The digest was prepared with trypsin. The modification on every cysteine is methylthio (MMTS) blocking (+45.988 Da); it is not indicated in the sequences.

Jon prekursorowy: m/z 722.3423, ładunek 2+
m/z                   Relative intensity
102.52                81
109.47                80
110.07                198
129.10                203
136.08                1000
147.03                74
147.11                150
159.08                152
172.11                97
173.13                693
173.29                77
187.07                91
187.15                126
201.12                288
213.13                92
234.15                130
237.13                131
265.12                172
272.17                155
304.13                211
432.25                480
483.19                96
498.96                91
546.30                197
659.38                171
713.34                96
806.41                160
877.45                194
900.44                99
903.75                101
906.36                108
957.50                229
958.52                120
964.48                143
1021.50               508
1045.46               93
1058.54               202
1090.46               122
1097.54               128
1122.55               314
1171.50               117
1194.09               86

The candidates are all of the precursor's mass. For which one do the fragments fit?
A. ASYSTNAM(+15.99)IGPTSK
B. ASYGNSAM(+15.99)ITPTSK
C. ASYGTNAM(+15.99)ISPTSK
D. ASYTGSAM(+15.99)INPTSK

Option D, ASYTGSAM(+15.99)INPTSK. Matched b and y ions per candidate: 5 for A, 5 for B, 6 for C and 10 for D.

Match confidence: very strong, 99%
Annotation:
147.11	y1
234.15	y2
432.25	y4
659.38	y6
806.41	y7
877.45	y8
964.48	y9
1021.50	y10
1122.55	y11
159.08	b2
129.10	y1-H2O
957.50	y10-CH4SO
304.13	b3-H2O
713.34	precursor-H2O^2
237.13	int. YT-CO
265.12	int. YT
136.08	immonium Y